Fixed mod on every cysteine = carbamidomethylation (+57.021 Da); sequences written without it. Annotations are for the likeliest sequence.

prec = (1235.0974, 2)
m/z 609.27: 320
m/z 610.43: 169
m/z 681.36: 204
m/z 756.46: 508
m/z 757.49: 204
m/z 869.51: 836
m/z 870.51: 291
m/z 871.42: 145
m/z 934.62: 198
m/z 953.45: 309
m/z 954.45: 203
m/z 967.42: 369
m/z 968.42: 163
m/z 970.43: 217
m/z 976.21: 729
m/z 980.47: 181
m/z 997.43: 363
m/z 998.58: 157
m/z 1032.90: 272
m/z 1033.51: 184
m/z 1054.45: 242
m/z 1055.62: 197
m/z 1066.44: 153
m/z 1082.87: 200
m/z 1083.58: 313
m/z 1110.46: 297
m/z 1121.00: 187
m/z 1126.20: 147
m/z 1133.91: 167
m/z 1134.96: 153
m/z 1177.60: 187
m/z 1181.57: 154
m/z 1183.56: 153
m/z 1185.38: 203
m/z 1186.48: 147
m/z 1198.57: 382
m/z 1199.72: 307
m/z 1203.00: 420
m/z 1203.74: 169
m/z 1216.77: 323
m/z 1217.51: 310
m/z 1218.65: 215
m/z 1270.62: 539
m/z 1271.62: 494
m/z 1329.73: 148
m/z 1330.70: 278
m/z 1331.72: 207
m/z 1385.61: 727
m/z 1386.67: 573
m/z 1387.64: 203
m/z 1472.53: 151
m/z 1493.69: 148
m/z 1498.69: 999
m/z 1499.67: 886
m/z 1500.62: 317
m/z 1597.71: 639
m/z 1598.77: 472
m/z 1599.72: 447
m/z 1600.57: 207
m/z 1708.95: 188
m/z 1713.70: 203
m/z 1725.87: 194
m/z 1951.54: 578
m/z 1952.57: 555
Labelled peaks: y5+ (609.27), y6+ (756.46), y7+ (869.51), y8+ (997.43), y9+ (1110.46), y10+ (1270.62), y11+ (1385.61), y12+ (1498.69), y13+ (1597.71), y14+ (1725.87), y16++ (976.21), y17++ (1032.90), y20++ (1177.60), b8+ (871.42), b9+ (970.43), b11+ (1198.57), y8-NH3+ (980.47), b9-NH3+ (953.45), b10-NH3+ (1066.44), b11-NH3+ (1181.57), b10+ or y18++ (1083.58), y5+ M+1 (610.43), y6+ M+1 (757.49), y7+ M+1 (870.51), b9-NH3+ M+1 (954.45), y8+ M+1 (998.58), b11+ M+1 (1199.72), y10+ M+1 (1271.62), y11+ M+1 (1386.67), y12+ M+1 (1499.67), y13+ M+1 (1598.77)
Suggested sequence: NSTTNPQQVLDCLQLFNSFNK picked at isotope +1 [probable, 90%]
Elemental formula: C106H166N30O36S
Monoisotopic mass: 2467.1802 Da
Bond coverage: 13 of 20
Precursor neutral mass: 2468.180 Da (M+1 peak)
Order not shown by the fragments: S2-T4, P6-Q7, N17-K21

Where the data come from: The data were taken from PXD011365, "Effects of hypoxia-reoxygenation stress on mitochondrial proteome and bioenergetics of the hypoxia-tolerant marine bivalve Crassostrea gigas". Sample origin: Magallana gigas. Conditions of this sample: material: gill mitochondria; extract: phosphoprotein-enriched mitochondrial proteins. Digest: trypsin. Fragments were measured at unit resolution, so match them within 0.5 m/z.